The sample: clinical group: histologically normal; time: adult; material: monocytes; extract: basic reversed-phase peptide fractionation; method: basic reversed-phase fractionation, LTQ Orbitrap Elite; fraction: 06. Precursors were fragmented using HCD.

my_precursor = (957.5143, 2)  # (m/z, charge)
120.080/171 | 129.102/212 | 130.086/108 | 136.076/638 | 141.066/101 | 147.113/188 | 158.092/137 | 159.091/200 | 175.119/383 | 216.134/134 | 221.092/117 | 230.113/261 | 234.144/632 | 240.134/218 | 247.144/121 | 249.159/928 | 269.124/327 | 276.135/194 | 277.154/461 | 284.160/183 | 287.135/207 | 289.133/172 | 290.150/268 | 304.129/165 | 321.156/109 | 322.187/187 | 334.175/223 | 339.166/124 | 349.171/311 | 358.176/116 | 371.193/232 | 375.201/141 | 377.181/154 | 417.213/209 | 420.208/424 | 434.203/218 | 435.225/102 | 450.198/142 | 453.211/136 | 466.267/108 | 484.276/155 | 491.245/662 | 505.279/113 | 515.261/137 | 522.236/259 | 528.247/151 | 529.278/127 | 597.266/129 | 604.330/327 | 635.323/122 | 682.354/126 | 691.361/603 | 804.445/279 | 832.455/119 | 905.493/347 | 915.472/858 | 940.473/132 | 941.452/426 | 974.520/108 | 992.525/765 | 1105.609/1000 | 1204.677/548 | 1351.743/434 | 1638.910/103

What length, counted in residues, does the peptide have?
The peptide is 18 residues long.

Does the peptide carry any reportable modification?
No, none to report.

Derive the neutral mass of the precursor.
First m/z − 1.00728, then × 2: 1913.014 Da.

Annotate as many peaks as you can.
y1 at 147.113 | y2 at 234.144 | y3 at 349.171 | y4 at 420.208 | y5 at 491.245 | y6 at 604.330 | y7 at 691.361 | y8 at 804.445 | y9 at 905.493 | y10 at 992.525 | y11 at 1105.609 | y12 at 1204.677 | y13 at 1351.743 | b2 at 277.154 | b3 at 334.175 | b4 at 435.225 | y1-H2O at 129.102 | y1-NH3 at 130.086 | y2-H2O at 216.134 | y10-H2O at 974.520 | b4-H2O at 417.213 | a2 at 249.159 | int YG at 221.092 | int TQ at 230.113 | int FV at 247.144 | int GTQ-H2O at 269.124 | int QF at 276.135 | int GTQ at 287.135 | int LAAD at 371.193 | int QFV at 375.201 | int TQF at 377.181 | int GTQF at 434.203 | int YGTQ at 450.198 | imm(F) at 120.080 | imm(Y) at 136.076

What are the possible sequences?
LYGTQFVLSTLSLAADSK
Match probability: 0.99
Competing matches: n/a

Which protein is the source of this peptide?
1-phosphatidylinositol 4,5-bisphosphate phosphodiesterase gamma-2 (PLCG2, P16885), residues 99 to 116.

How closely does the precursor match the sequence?
The theoretical m/z is 957.5146, which gives an error of -0.3 ppm.

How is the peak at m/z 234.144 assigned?
Identity of m/z 234.144: y2 - the last 2 residues (SK), charge 1+.